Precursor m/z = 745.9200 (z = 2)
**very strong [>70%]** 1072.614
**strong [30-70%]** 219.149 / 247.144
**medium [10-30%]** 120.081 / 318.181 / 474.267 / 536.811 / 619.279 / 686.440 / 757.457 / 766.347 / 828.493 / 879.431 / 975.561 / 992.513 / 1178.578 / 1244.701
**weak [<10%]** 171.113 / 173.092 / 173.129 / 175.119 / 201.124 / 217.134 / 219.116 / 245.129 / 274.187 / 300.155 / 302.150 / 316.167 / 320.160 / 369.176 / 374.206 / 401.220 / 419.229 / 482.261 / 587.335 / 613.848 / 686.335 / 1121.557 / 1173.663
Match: VFATPFAAGLLEVR
Confidence: 99%
Could also be: none
Formula: C71H111N17O18; Matched intensity: 70%; Observed mass: 1489.825 Da; Stretches of unproven order: V1-F2, A8-E12
Annotation:
- imm. F, 120.081
- int. GL, 171.113
- int. AT, 173.092
- y1, 175.119
- int. PF-CO, 217.134
- a2, 219.149
- int. PF, 245.129
- b2, 247.144
- y2, 274.187
- int. FAT-H2O, 302.150
- int. PFA, 316.167
- b3, 318.181
- int. FAT, 320.160
- b4-H2O, 401.220
- b4, 419.229
- y10++, 536.811
- y11++, 587.335
- y12-H2O++, 613.848
- y7, 757.457
- y8, 828.493
- y9, 975.561
- y10, 1072.614
- y11, 1173.663
- y12, 1244.701

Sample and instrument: Sample: Methylocystis hydrogenophila. Experimental condition: strain: SC2; material: cells. The sample was digested using trypsin. Spectra from Q Exactive.